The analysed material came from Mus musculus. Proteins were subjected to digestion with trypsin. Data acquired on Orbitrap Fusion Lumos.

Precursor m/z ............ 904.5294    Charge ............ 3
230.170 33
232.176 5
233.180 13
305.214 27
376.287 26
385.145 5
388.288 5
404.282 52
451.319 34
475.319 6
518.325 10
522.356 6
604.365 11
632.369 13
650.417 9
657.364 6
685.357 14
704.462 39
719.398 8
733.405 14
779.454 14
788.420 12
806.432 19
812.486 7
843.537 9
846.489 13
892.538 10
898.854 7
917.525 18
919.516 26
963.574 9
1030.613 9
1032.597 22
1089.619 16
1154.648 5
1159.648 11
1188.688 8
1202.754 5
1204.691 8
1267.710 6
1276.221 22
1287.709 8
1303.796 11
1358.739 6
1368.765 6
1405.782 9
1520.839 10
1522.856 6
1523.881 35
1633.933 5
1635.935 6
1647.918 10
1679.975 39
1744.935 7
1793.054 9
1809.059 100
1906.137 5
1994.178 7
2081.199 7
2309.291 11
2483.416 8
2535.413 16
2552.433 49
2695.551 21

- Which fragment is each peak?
  451.319 is y1, 704.462 is y4, 1202.754 is y8, 1303.796 is y9, 1523.881 is y11, 1679.975 is y13, 1793.054 is y14, 1906.137 is y15, 1154.648 is y19^2, 404.282 is b1, 518.325 is b2, 632.369 is b3, 719.398 is b4, 806.432 is b5, 919.516 is b6, 1032.597 is b7, 1089.619 is b8, 1188.688 is b9, 843.537 is y5-17, 788.420 is b5-18, 376.287 is a1, 898.854 is precursor-17^3, 305.214 is tag ion

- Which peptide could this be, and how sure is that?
  1. [+304.2071]-VNNSSLIGVGYTQTLRPGVK[+304.2071] 99%

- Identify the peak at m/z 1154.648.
  The peak at m/z 1154.648 is y19^2: the last 19 residues (NNSSLIGVGYTQTLRPGVK), charge 2+.

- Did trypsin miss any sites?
  None present.

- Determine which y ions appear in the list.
  y1, y4, y8, y9, y11, y13, y14, y15 and y19.

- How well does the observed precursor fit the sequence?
  The error is +1.4 ppm relative to the theoretical m/z of 904.5282.